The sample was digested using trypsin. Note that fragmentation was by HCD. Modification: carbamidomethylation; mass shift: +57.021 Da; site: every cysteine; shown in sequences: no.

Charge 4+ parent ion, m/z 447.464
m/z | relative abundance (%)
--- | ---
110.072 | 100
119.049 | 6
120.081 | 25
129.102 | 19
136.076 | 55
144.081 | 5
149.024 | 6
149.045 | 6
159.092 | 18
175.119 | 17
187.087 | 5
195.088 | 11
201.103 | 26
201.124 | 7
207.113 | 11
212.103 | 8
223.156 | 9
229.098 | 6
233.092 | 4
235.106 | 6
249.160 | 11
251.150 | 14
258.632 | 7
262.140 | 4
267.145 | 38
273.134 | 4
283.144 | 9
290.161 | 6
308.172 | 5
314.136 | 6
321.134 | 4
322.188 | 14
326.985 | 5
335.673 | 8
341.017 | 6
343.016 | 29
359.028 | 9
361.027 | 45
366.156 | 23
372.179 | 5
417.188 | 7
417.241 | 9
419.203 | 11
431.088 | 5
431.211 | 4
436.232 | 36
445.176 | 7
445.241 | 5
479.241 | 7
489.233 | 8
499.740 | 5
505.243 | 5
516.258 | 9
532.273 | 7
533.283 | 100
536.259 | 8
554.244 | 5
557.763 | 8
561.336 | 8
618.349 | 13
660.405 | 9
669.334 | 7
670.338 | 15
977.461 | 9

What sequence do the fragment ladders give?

The precursor appears at m/z 447.464 with charge 4+; its neutral mass is 1785.827 Da.

Starting from water plus a proton (19.018), the y series reads from the C-terminus:
y1 175.119: +156.101 = R
y2 322.188: +147.069 = F
y3 436.232: +114.044 = N
y4 533.283: +97.051 = P
y5 670.338: +137.055 = H
y ion 977.461: +307.123 = a stretch that the mass alone does not identify
From the final y ion to the whole peptide (MH+): 809.37 = a stretch that the mass alone does not identify

b series, N-terminal residue first, counted from a proton (1.007):
b ion 229.098: +228.091 = a gap, perhaps M + P, or N + N
b ion 366.156: +137.058 = H
b ion 479.241: +113.085 = L/I
b ion 536.259: +57.018 = G

b 536.259 plus y 977.461 differs from the neutral mass plus two protons by 274.12 = maybe H + H

Result: <gap 228.091>HLG<gap 274.12><gap 307.123>HPNFR, incomplete where a mass is shown. Each L may be isoleucine.

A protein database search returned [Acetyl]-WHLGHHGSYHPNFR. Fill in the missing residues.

Gap 228.091 -> [Acetyl]-W (228.090)
Gap 274.12 -> HH (274.118)
Gap 307.123 -> GSY (307.117)
Calculated mass 1785.824 Da; observed 1785.827 Da.

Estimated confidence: 99%
Ions assigned: 175.12 is y1, 322.19 is y2, 436.23 is y3, 533.28 is y4, 267.15 is y4^2, 670.34 is y5, 335.67 is y5^2, 977.46 is y8, 489.23 is y8^2, 557.76 is y9^2, 372.18 is y9^3, 229.10 is b1, 366.16 is b2, 479.24 is b3, 536.26 is b4, 419.20 is y3-NH3, 516.26 is y4-NH3, 258.63 is y4-NH3^2, 201.10 is a1, 195.09 is int. GH, 212.10 is int. PN, 223.16 is int. HL-CO, 251.15 is int. HL, 308.17 is int. HLG, 110.07 is imm(H), 120.08 is imm(F), 136.08 is imm(Y), 159.09 is imm(W)